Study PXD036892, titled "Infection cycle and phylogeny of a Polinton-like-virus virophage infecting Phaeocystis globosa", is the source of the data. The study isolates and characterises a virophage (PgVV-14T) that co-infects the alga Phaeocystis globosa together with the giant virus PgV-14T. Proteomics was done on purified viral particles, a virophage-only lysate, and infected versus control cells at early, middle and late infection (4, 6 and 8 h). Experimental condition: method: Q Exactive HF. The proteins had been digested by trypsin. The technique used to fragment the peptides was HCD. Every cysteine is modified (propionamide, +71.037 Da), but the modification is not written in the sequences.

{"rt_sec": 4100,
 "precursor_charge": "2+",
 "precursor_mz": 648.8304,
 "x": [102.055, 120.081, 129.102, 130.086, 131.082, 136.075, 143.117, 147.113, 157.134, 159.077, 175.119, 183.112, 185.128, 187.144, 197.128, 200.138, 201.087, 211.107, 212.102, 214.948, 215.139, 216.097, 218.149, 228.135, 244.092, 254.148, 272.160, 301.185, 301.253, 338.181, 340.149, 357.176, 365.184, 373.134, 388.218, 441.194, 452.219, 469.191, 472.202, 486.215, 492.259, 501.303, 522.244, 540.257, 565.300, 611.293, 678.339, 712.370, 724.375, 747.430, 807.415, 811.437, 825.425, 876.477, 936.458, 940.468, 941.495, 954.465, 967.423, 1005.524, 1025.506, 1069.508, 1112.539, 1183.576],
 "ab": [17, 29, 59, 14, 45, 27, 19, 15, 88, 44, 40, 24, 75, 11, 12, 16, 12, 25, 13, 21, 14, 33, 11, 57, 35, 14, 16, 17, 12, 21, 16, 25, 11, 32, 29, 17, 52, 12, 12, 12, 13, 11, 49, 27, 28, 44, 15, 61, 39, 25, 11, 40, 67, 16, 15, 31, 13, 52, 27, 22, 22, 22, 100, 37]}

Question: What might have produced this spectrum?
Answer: INEEVFISM[+15.9949]AK
ID confidence: confident

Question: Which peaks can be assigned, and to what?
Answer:
mz,ion
102.055,imm E
120.081,imm F
129.102,y1-H2O+
130.086,y1-NH3+
147.113,y1+
200.138,a2+
211.107,b2-NH3+
218.149,y2+
228.135,b2+
301.185,y3-CH4SO+
340.149,b3-NH3+
357.176,b3+
365.184,y3+
373.134,internal NEE
388.218,y4-CH4SO+
452.219,y4+
469.191,b4-NH3+
472.202,internal NEEV
486.215,b4+
501.303,y5-CH4SO+
565.300,y5+
712.370,y6+
811.437,y7+
876.477,y8-CH4SO+
940.468,y8+
1005.524,y9-CH4SO+
1069.508,y9+
1183.576,y10+

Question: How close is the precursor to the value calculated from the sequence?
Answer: +2.4 ppm, based on a calculated m/z of 648.8288.

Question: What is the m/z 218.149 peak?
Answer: Identity of m/z 218.149: y2+ - the last 2 residues (AK), charge 1+.

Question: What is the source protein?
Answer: 15-cis-phytoene desaturase, chloroplastic/chromoplastic (PANT1444_LOCUS20777, A0A7S0NFU5, Phaeocystis antarctica), residues 107 to 117.

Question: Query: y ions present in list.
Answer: y1, y2, y3, y4, y5, y6, y7, y8, y9 and y10.